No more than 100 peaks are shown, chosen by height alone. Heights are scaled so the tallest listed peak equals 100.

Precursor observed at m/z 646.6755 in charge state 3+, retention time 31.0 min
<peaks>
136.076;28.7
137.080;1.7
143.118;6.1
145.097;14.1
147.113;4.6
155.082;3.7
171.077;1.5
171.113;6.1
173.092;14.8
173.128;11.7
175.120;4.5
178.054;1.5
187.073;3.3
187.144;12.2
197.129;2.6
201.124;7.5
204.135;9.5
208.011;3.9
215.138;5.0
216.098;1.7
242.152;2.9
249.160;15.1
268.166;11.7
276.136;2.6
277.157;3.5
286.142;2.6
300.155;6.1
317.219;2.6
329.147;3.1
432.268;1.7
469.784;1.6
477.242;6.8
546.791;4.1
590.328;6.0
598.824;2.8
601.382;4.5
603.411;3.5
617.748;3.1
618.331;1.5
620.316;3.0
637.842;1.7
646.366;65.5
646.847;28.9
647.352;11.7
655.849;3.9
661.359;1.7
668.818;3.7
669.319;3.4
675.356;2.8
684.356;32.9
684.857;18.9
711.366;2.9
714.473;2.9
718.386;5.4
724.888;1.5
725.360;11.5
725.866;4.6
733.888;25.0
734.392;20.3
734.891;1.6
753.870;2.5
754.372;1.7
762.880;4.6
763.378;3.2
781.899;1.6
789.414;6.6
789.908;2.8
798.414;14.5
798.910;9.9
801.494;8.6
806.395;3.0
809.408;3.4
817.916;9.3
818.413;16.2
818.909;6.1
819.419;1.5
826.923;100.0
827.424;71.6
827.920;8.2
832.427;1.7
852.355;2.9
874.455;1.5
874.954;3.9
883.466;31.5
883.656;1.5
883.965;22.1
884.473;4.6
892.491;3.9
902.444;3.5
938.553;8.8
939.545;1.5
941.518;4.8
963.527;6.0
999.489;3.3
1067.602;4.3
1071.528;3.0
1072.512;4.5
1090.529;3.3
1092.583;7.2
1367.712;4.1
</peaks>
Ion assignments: 143.118 [internal-IG-CO]; 145.097 [a2]; 147.113 [y1]; 155.082 [b2-H2O]; 171.113 [internal-IG]; 173.092 [b2]; 173.128 [internal-SL-CO]; 187.073 [internal-GE]; 187.144 [internal-TI-CO]; 197.129 [internal-TI-H2O]; 201.124 [internal-SL]; 204.135 [y2]; 215.138 [internal-TI]; 242.152 [internal-QI]; 268.166 [b3-H2O]; 286.142 [internal-GEV]; 300.155 [internal-IGE]; 317.219 [y3]; 469.784 [y8 2+]; 598.824 [y10 2+]; 601.382 [y5]; 655.849 [y11 2+]; 675.356 [y12-H2O 2+]; 684.356 [y12 2+]; 684.857 [y12 2+ isotope]; 714.473 [y6]; 724.888 [y13-H2O 2+]; 725.360 [b8-NH3]; 733.888 [y13 2+]; 734.392 [y13 2+ isotope]; 734.891 [y13 2+ 2nd isotope]; 789.414 [y14-H2O 2+]; 789.908 [y14-H2O 2+ isotope]; 798.414 [y14 2+]; 798.910 [y14 2+ isotope]; 801.494 [y7]; 817.916 [y15-H2O 2+]; 818.413 [y15-NH3 2+]; 818.909 [y15-NH3 2+ isotope]; 826.923 [y15 2+]; 827.424 [y15 2+ isotope]; 827.920 [y15 2+ 2nd isotope]; 874.455 [y16-H2O 2+]; 874.954 [y16-NH3 2+]; 883.466 [y16 2+]; 883.965 [y16 2+ isotope]; 884.473 [y16 2+ 2nd isotope]; 938.553 [y8]; 1067.602 [y9]; 1367.712 [y12]
Suggested sequence: ATIGEVGNEEHSLRQIGK (very high)
Mods: none; Molecular formula: C81H136N26O29; Calculated monoisotopic mass: 1936.9967 Da; Precursor mass error: +4.1 ppm; Cleavages seen: 15 of 17; Order taken from the database: A1-T2, R14-Q15

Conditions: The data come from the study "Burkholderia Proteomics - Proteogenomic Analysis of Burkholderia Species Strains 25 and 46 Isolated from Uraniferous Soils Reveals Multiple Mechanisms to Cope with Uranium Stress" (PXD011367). The sample was taken from Burkholderia sp. H5.7(2011). Sample conditions: strain: SRS-46; genome: SAMN08567954; material: cells; treatment: uranyl nitrate; dose: 1000 µM uranium; time: 1 day; medium: 4 M medium with 0.04% yeast extract. Proteolysis was carried out with trypsin. Mass spectrometer used: Q Exactive.